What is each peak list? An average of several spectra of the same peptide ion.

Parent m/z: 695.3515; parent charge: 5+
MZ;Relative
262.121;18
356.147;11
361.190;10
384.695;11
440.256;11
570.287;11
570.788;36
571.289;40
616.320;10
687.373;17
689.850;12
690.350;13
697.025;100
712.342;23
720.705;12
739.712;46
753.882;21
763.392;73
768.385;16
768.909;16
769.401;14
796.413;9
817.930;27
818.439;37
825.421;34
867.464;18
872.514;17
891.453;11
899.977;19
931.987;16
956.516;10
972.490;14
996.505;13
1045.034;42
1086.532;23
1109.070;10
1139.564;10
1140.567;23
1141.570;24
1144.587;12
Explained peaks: 262.121 is int FN, 356.147 is int PEE, 361.190 is int FNV, 616.320 is y(11)^2, 689.850 is y(12)^2, 690.350 is y(12)^2 13C, 697.025 is y(18)^3, 712.342 is b(6), 720.705 is y(19)^3, 739.712 is y(20)^3, 753.882 is y(13)^2, 763.392 is y(21)^3, 796.413 is y(22)^3, 817.930 is y(14)^2, 818.439 is y(14)^2 13C, 825.421 is b(7), 867.464 is y(15)^2, 931.987 is y(16)^2, 972.490 is b(8), 996.505 is y(17)^2, 1045.034 is y(18)^2, 1086.532 is b(9), 1109.070 is y(20)^2, 1144.587 is y(10)
Peptide candidates:
* YKADSFIFNVAGAPEEVKQFSGISRPESWGR | 99%
Chemical formula: C158H234N42O47 | Monoisotopic mass: 3471.7212 Da | Intensity explained: 68% | Bond coverage: 16 of 30 | Source protein: Phosphoglycerol transferase I (mdoB, P39401) | Position in protein: 624-654 | Order taken from the database: Y1-F6, G22-R31

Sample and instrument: The sample was prepared from Escherichia coli. Fragmentation mode: HCD.